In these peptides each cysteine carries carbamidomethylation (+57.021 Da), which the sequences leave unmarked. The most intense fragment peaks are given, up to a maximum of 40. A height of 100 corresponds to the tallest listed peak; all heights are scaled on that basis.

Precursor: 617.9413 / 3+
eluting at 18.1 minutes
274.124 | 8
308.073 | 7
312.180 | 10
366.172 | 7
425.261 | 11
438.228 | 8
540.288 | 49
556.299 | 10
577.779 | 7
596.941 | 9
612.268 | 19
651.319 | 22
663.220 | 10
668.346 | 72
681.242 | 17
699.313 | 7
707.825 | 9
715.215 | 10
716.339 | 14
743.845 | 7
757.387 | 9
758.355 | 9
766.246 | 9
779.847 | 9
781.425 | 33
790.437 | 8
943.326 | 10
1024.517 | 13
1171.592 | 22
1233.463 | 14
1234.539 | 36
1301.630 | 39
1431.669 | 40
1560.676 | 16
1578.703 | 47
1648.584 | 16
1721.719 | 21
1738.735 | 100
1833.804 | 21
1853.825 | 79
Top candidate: LCM(ox)EMFDQLQDLHR
Certainty: 0.98
Formula: C77H122N22O25S3
Theoretical neutral mass: 1850.8114 Da
Source protein: Metal dependent phosphohydrolase (Amuc_0937, B2UQN4)
Taxon: Akkermansia muciniphila
Observed mass: 1850.802 Da
Explained peaks:
274.124 | 8 (b(2))
308.073 | 7 (CM(ox) internal)
312.180 | 10 (y(2))
366.172 | 7 (?)
425.261 | 11 (y(3))
438.228 | 8 (?)
540.288 | 49 (y(4))
556.299 | 10 (?)
577.779 | 7 (y(9)-NH3²⁺)
596.941 | 9 (?)
612.268 | 19 (p-NH3³⁺)
651.319 | 22 (y(5)-NH3)
663.220 | 10 (?)
668.346 | 72 (y(5))
681.242 | 17 (b(5))
699.313 | 7 (?)
707.825 | 9 (y(11)-NH3²⁺)
715.215 | 10 (?)
716.339 | 14 (y(11)²⁺)
743.845 | 7 (?)
757.387 | 9 (?)
758.355 | 9 (?)
766.246 | 9 (?)
779.847 | 9 (?)
781.425 | 33 (y(6))
790.437 | 8 (?)
943.326 | 10 (b(7))
1024.517 | 13 (y(8))
1171.592 | 22 (y(9))
1233.463 | 14 (?)
1234.539 | 36 (?)
1301.630 | 39 (?)
1431.669 | 40 (y(11))
1560.676 | 16 (y(12)-H2O)
1578.703 | 47 (y(12))
1648.584 | 16 (?)
1721.719 | 21 (y(13)-NH3)
1738.735 | 100 (y(13))
1833.804 | 21 (?)
1853.825 | 79 (?)

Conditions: The sample was prepared from Akkermansia muciniphila ATCC BAA-835. Experimental condition: strain: ATCC BAA-835; treatment: monoculture; medium: BHI base medium; material: cell pellet; time: 24 h. For digestion, trypsin was used. Note that the instrument was timsTOF Pro.